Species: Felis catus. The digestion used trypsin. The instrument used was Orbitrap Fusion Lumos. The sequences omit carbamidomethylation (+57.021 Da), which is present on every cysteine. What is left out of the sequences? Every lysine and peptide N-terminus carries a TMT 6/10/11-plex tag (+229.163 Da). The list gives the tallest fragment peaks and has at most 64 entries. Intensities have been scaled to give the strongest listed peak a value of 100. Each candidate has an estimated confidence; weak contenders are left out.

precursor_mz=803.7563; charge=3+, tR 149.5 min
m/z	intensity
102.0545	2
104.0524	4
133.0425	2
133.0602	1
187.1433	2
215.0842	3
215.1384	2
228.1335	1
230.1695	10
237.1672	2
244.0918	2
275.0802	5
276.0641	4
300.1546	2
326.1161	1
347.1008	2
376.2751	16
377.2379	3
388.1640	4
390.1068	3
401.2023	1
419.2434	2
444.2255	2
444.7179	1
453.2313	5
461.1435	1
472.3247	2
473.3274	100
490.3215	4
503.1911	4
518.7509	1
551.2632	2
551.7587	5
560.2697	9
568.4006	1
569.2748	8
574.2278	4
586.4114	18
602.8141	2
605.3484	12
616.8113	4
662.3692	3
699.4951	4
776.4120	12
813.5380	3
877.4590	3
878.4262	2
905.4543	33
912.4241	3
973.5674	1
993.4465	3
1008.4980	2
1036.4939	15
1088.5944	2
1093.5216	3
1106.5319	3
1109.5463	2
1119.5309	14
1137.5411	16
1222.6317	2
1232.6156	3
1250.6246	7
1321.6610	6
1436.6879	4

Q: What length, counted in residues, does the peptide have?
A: It has 17 residues.

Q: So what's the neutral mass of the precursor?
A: Using (m/z − 1.00728) × 3, the mass is 2408.247 Da.

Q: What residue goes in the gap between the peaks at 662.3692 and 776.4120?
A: They sit 114.0428 apart, and that matches asparagine (N) (residue mass 114.0429).

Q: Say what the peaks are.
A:
376.2751: y1
473.3274: y2
237.1672: y2^2+
586.4114: y3
699.4951: y4
813.5380: y5
973.5674: y6
1088.5944: y7
377.2379: b1
490.3215: b2
605.3484: b3
662.3692: b4
776.4120: b5
905.4543: b6
1036.4939: b7
1137.5411: b8
1250.6246: b9
1321.6610: b10
1436.6879: b11
568.4006: y3-H2O
1008.4980: y16-NH3^2+
1119.5309: b8-H2O
1232.6156: b9-H2O
877.4590: a6
1109.5463: a8
1222.6317: a9
187.1433: internal TL-CO
215.1384: internal TL
228.1335: internal NL
244.0918: internal NE
275.0802: internal CN
276.0641: internal DC
300.1546: internal LAD
347.1008: internal ADC
388.1640: internal CNL
390.1068: internal DCN
401.2023: internal TLAD
461.1435: internal ADCN
503.1911: internal DCNL
102.0545: imm. E
104.0524: imm. M
133.0425: imm. C(cam)
230.1695: cleaved tag

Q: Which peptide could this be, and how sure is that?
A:
- FLDGNEMTLADCNLLPK - 0.99

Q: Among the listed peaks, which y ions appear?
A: y1, y2, y3, y4, y5, y6 and y7.

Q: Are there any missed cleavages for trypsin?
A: None were missed.

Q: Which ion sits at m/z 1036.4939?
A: Assignment for m/z 1036.4939: b7, i.e. the first 7 residues (FLDGNEM), charge 1+.

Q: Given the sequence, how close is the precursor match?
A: Expected m/z 803.7568; deviation -0.6 ppm.